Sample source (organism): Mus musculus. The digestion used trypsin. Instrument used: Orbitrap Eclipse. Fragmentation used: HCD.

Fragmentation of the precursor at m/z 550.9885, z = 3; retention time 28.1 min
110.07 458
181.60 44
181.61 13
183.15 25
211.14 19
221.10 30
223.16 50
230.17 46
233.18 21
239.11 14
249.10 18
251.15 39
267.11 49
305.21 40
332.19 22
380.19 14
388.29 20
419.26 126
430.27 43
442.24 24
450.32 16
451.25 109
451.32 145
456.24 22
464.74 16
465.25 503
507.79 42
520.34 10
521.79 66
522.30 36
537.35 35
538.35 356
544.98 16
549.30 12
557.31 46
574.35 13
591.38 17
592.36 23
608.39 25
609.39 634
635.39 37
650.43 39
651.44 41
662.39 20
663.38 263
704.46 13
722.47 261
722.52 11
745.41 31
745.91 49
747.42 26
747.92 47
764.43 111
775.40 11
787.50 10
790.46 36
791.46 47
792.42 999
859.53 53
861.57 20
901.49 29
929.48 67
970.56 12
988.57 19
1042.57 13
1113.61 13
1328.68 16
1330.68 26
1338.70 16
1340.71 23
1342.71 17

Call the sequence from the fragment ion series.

Precursor m/z 550.9885, charge 3+, neutral mass 1649.944 Da.

y series, reading in from the C-terminus, initial value water plus a proton (19.018):
y1 451.32: +432.30 = K(+304.21)
y2 538.35: +87.03 = S
y3 609.39: +71.04 = A
y4 722.47: +113.08 = L/I
y5 859.53: +137.06 = H
y6 988.57: +129.04 = E
Remaining mass between the last y ion and MH+: 662.38 = a gap of unknown composition

b series | from N-terminus | start H+ (1.007):
b1 419.26: +418.25 = N with the terminal +304.21
b3 663.38: +244.12 = a gap, perhaps F + P, or L/I + M
b4 792.42: +129.04 = E
b5 929.48: +137.06 = H
b6 1042.57: +113.09 = L/I
b7 1113.61: +71.04 = A
MH+ - H2O - last b ion: 519.33 = a gap, perhaps K(+304.21) + S

These steps get as far as [+304.2071]-N<gap 244.12>EHLASK[+304.2071], leaving the gaps open. Leu and Ile weigh the same, so both are written L.

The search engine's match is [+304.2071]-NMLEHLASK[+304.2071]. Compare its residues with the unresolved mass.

The gap of 244.12 is ML, calculated 244.125.
Whole peptide: calculated 1649.942 Da, measured 1649.944.

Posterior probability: 99%
Fragment ions: 792.42 b4, 609.39 y3, 465.25 b5++, 110.07 imm(H), 538.35 y2, 663.38 b3, 722.47 y4, 451.32 y1, 419.26 b1, 764.43 a4, 929.48 b5, 521.79 b6++, 859.53 y5, 223.16 int HL-CO, 267.11 int EH, 557.31 b7++, 430.27 y5++, 305.21 cleaved tag, 251.15 int HL, 635.39 a3, 522.30 a2, 901.49 a5, 592.36 y3-NH3, 456.24 b5-H2O++, 988.57 y6, 249.10 int EH-H2O, 591.38 y3-H2O, 544.98 p-H2O+++, 239.11 int EH-CO, 380.19 int LEH, 1113.61 b7, 1042.57 b6, 704.46 y4-H2O, 970.56 y6-H2O, 775.40 b4-NH3, 520.34 y2-H2O